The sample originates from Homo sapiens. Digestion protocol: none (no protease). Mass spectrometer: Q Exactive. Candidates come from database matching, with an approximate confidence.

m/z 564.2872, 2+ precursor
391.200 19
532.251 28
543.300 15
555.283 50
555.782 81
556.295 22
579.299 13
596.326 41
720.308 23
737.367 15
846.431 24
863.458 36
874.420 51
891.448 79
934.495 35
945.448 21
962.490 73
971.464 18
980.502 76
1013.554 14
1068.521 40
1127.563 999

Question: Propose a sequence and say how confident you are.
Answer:
* RPRADTGHAF | confident, 99%

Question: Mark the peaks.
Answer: 532.25 y5, 874.42 y8, 971.46 y9, 596.33 b5, 891.45 b8, 962.49 b9, 579.30 b5-NH3, 737.37 b7-NH3, 945.45 b9-NH3, 863.46 a8, 934.50 a9, 555.28 precursor-H2O 2+, 555.78 precursor-NH3 2+, 1127.56 precursor